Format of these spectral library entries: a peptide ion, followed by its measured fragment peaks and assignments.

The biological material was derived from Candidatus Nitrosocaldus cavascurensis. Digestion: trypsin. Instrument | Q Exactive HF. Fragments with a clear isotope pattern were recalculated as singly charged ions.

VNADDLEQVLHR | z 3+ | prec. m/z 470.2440
BEGIN PEAKS
101.071 6 = immonium Q
102.055 11 = immonium E
110.071 7 = immonium H
112.087 4 = immonium R-NH3
120.081 25
127.087 5
129.066 3
129.102 11
130.086 3
136.076 15
141.066 9
141.102 3
147.113 7
158.092 23 = y1-NH3
158.964 3
159.076 7 = AD-CO internal
169.060 5
169.097 23
171.149 84
175.119 50 = y1
185.165 4
186.087 20 = NA internal
186.124 8 = a2
187.071 8 = AD internal
191.082 3
197.092 17 = b2-NH3
197.129 3
199.144 32
199.180 9
201.124 11 = DL-CO internal
204.134 18
212.103 3
214.118 27 = b2
215.138 3 = LE-CO internal
219.149 4
227.175 8
229.118 7 = DL internal
231.061 4 = DD internal
240.098 5
240.134 4
243.134 6 = LE internal
249.160 4
267.149 6
272.172 9
284.088 7
301.114 7 = NAD internal
302.098 31 = ADD internal
312.177 49 = y2
315.166 9
317.692 6
318.185 5 = y5-NH3 2+
333.177 14
344.145 5 = DDL internal
356.892 5
374.902 4
387.187 6
399.114 9
410.170 8
415.181 5 = ADDL internal
416.141 11 = NADD internal
425.261 68 = y3
448.204 20
453.283 5
484.204 4
498.181 4 = b5-NH3
499.269 10
512.199 3
524.330 43 = y4
529.226 3
539.212 3
544.224 3
589.296 7 = y10-H2O 2+
595.272 24
603.299 4
612.354 4
629.296 3
635.361 14 = y5-NH3
638.307 5
641.240 4
652.389 71 = y5
658.270 3
692.337 6
711.427 4
712.422 6
713.425 11
742.340 100
746.394 3
755.463 3
763.419 17 = y6-H2O
764.406 8 = y6-NH3
781.430 79 = y6
841.406 11
894.513 40 = y7
904.492 3
1009.542 41 = y8
1107.549 3 = y9-NH3
1124.569 46 = y9
1195.606 31 = y10
1292.624 18 = y11-NH3
1309.652 21 = y11
END PEAKS
Assignment confidence: 99%